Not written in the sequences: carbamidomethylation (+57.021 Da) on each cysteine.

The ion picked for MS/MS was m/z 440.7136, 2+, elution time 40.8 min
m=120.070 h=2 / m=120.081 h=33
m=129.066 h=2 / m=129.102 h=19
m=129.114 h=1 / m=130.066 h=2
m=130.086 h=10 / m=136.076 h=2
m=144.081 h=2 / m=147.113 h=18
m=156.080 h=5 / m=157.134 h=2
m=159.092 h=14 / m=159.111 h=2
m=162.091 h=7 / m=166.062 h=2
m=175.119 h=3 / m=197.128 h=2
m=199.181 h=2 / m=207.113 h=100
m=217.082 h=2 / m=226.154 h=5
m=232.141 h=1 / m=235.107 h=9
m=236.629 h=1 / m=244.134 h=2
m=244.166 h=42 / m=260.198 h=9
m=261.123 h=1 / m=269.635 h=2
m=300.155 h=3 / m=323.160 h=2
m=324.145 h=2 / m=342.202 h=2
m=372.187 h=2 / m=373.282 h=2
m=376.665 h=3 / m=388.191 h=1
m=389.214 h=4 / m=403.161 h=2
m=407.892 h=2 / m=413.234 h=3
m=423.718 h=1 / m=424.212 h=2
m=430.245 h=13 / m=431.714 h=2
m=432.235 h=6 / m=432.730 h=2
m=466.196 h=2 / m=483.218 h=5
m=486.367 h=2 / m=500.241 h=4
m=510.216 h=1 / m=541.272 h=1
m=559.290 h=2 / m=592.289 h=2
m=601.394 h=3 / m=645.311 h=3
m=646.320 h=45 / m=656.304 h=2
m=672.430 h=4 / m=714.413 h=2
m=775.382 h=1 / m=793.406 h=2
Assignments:
Imm-F	120.08
y1-H2O	129.10
y1-NH3	130.09
y1	147.11
Imm-W	159.09
a2	207.11
internal SE	217.08
y2-H2O	226.15
b2	235.11
y2	244.17
y6-H2O(2+)	388.19
internal SEW	403.16
y3	430.25
y4-H2O	541.27
y4	559.29
y5	646.32
y6-H2O	775.38
Candidate peptides:
  SFSEWPK, confident
Modifications: none; Formula: C42H57N9O12; Calculated mass: 879.4127 Da; Backbone bonds with an ion: 5 of 6; Order not shown by the fragments: S1-F2
Probably co-isolated: KDQQM(+15.99)ADLILK (3+, m/z 440.24): y2 260.20, b3 372.19, y3 373.28, y4 486.37, y5 601.39, y6 672.43

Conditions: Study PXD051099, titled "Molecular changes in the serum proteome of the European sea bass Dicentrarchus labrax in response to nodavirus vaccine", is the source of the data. In terms of species, the sample is from Dicentrarchus labrax. Sample conditions: material: blood serum. The digesting enzyme was trypsin. Measured on Orbitrap Exploris 480.